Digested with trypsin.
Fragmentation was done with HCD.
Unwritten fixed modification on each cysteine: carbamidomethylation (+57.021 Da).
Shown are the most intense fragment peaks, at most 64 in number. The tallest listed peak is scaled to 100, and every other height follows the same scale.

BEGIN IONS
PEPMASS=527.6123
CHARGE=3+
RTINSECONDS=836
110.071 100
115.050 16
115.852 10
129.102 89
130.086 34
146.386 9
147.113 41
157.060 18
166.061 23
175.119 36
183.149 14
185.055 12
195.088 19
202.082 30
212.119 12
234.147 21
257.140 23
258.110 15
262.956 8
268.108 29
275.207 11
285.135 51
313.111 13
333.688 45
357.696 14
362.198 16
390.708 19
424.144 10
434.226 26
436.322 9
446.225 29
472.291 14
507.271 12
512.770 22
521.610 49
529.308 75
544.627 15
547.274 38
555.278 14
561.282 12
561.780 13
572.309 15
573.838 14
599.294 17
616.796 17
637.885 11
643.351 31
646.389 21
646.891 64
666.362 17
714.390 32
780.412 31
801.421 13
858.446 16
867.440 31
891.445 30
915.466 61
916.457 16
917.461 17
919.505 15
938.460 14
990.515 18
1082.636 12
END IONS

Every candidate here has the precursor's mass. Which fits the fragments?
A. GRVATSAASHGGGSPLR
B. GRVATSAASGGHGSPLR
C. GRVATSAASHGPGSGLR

B; GRVATSAASGGHGSPLR. Counting the matched b and y ions gives 14 for A, 19 for B and 11 for C.

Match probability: 99%
Matched peaks:
* 110.071 = H immonium
* 529.308 = y5
* 915.466 = b11
* 521.610 = precursor-H2O³⁺
* 333.688 = y6²⁺
* 175.119 = y1
* 714.390 = b8
* 780.412 = y8
* 643.351 = b7
* 867.440 = y9
* 202.082 = int(SGG)
* 434.226 = y9²⁺
* 195.088 = int(GH)
* 390.708 = y8²⁺
* 666.362 = y6
* 599.294 = y13²⁺
* 858.446 = b10
* 362.198 = y7²⁺
* 115.050 = int(GG)
* 572.309 = b6
* 357.696 = b8²⁺
* 555.278 = b13²⁺
* 472.291 = y4
* 801.421 = b9